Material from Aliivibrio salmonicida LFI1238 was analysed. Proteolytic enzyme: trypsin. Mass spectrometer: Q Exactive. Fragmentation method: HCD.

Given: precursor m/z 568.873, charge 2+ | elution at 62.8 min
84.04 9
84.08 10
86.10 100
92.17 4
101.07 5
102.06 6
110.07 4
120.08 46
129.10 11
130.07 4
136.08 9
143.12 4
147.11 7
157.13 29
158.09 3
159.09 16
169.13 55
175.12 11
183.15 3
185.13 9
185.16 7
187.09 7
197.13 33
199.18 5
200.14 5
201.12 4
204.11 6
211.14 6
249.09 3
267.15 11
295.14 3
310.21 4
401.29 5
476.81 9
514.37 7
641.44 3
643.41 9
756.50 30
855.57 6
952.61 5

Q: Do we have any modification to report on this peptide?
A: The answer is no.

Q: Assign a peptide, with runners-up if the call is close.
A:
  AIPVLELLLR (0.99)

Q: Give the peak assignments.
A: 86.10 immonium L/I | 169.13 int. PV-CO | 197.13 int. PV | 756.50 y6 | 157.13 a2 | 175.12 y1 | 476.81 y8++ | 185.13 b2 | 84.04 immonium E-H2O | 643.41 y5 | 514.37 y4 | 102.06 immonium E | 211.14 int. IP | 855.57 y7 | 952.61 y8 | 401.29 y3 | 310.21 int. IPV | 183.15 int. IP-CO | 158.09 y1-NH3

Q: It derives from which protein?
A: Uncharacterized protein (VSAL_I2063, B6EHT5), residues 213 to 222.

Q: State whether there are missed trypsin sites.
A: None present.

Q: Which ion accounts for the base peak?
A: The peak at m/z 86.10 belongs to immonium L/I, i.e. the immonium ion of leucine or isoleucine.

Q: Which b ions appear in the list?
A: b2.